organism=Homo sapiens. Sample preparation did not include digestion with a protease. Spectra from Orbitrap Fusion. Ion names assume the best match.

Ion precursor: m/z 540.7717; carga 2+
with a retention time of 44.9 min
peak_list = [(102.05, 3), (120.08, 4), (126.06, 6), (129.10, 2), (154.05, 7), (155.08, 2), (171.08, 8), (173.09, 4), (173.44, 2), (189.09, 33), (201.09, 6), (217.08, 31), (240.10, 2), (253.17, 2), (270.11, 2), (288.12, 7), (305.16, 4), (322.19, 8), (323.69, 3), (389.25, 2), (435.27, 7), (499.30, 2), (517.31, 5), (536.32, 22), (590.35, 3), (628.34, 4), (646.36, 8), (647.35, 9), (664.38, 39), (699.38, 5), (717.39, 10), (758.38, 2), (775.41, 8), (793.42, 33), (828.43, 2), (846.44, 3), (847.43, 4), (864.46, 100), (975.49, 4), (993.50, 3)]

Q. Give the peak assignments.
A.
102.05  E immonium
120.08  F immonium
173.09  int. EA-CO
189.09  a2
201.09  int. EA
217.08  b2
270.11  b3-H2O
288.12  b3
305.16  y2-NH3
322.19  y2
323.69  y5-H2O^2+
435.27  y3
499.30  int. QTLR
536.32  y4
646.36  y5-H2O
647.35  y5-NH3
664.38  y5
775.41  y6-H2O
793.42  y6
846.44  y7-H2O
847.43  y7-NH3
864.46  y7
975.49  y8-H2O
993.50  y8

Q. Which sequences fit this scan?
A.
- SEAEQTLRF	99%

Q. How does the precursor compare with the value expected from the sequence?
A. The mass error is +3.8 ppm, as the calculated m/z is 540.7696.